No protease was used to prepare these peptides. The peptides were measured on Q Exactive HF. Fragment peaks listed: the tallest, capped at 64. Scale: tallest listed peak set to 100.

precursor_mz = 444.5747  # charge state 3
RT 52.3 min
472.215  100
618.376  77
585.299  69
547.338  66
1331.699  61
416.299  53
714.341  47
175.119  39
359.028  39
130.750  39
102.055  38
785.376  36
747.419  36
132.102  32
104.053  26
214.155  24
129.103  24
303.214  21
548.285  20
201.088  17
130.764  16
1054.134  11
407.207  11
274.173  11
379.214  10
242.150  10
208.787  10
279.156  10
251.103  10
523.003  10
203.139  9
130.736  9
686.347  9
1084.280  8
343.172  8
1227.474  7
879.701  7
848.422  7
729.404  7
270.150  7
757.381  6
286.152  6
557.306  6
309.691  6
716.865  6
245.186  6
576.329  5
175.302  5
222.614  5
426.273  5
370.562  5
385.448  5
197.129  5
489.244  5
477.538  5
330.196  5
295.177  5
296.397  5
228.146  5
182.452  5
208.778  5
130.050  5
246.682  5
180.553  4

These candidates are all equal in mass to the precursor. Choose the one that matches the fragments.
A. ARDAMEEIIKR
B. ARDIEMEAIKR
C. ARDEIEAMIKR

Choose C, ARDEIEAMIKR. How many b and y ions does each candidate match? 5 for A, 7 for B and 14 for C.

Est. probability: 0.99
Peak annotations:
* 102.055 = imm. E
* 104.053 = imm. M
* 175.119 = y1
* 201.088 = internal EA
* 228.146 = b2
* 274.173 = y4++
* 303.214 = y2
* 309.691 = y5++
* 343.172 = b3
* 416.299 = y3
* 472.215 = b4
* 547.338 = y4
* 557.306 = a5
* 585.299 = b5
* 618.376 = y5
* 686.347 = a6
* 714.341 = b6
* 729.404 = y6-H2O
* 747.419 = y6
* 757.381 = a7
* 785.376 = b7